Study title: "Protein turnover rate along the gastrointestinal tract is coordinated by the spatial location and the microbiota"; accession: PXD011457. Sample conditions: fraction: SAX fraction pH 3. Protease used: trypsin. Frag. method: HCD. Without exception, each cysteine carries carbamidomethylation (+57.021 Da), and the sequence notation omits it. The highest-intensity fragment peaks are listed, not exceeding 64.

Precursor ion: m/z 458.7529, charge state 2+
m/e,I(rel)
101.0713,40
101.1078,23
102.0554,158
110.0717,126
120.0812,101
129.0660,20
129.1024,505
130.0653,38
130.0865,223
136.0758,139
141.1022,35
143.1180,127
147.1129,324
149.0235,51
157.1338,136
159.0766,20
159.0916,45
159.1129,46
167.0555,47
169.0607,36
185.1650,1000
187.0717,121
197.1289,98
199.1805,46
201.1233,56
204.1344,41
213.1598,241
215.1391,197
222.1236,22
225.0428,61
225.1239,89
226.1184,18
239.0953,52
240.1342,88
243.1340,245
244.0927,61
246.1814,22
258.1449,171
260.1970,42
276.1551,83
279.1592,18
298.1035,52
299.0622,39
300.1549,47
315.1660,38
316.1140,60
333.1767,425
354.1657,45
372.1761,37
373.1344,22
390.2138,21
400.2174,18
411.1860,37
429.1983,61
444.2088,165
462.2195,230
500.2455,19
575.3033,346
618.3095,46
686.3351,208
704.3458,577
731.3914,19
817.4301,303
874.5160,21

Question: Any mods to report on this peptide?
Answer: No, none to report.

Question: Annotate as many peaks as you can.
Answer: imm. K (101.1078); imm. E (102.0554); y1-H2O (129.1024); y1-NH3 (130.0865); y1 (147.1129); int. EG-CO (159.0766); int. EG-H2O (169.0607); a2 (185.1650); int. EG (187.0717); b2 (213.1598); int. LE-CO (215.1391); int. LE-H2O (225.1239); int. LE (243.1340); y2-H2O (258.1449); y2 (276.1551); int. EGE-H2O (298.1035); int. LEG (300.1549); y3-H2O (315.1660); int. EGE (316.1140); y3 (333.1767); int. ELE-H2O (354.1657); int. ELE (372.1761); y7-H2O 2+ (400.2174); int. ELEG (429.1983); y4-H2O (444.2088); y4 (462.2195); y5 (575.3033); y6-H2O (686.3351); y6 (704.3458); y7 (817.4301)

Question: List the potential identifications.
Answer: VLELEGEK (near certain)

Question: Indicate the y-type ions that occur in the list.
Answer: y1, y2, y3, y4, y5, y6 and y7.

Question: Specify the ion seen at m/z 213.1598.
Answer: m/z: 213.1598 | Ion: b2 | Description: the first 2 residues (VL), charge 1+

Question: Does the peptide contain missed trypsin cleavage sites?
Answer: Missed cleavages: none.